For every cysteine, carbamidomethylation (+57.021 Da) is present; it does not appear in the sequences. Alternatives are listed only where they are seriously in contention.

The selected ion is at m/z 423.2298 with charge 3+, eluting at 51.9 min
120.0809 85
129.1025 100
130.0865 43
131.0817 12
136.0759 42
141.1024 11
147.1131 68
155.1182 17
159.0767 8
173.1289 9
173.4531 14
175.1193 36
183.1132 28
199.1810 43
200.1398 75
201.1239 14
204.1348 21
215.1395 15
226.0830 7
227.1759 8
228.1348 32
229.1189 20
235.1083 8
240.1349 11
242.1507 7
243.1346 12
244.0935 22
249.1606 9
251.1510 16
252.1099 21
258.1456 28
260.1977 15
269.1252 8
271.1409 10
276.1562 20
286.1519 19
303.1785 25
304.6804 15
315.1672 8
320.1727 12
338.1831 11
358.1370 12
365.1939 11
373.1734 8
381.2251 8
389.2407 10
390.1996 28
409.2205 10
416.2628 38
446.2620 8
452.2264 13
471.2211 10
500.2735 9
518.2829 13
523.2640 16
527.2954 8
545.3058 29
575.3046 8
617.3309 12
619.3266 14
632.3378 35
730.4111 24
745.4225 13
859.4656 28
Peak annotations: y1 at 175.1193, y2 at 303.1785, y3 at 416.2628, y4 at 545.3058, y5 at 632.3378, y6 at 745.4225, y7 at 859.4656, b2 at 159.0767, b4 at 409.2205, b5 at 523.2640, y2-NH3 at 286.1519, y4-H2O at 527.2954, b6-NH3 at 619.3266, a2 at 131.0817, a4 at 381.2251, int NIS at 315.1672, int SLH-H2O at 320.1727, int SLH at 338.1831, int LHN at 365.1939, int SLHN at 452.2264
First choice: ASLHNISEIQR (0.99)
Mass error: -0.4 ppm
Explained intensity: 26%
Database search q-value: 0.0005
Species: Fusobacterium nucleatum
Order not shown by the fragments: A1-S2, L3-H4

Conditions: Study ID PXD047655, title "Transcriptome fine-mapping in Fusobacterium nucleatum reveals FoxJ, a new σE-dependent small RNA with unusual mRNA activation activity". The sample was obtained from Fusobacterium nucleatum subsp. nucleatum ATCC 23726. Sample details: strain: ATCC 23726; material: cells; genome: NZ_CP028109.1. Cleavage enzyme: trypsin. Mass spectrometer: Orbitrap Fusion. Fragmentation method: HCD.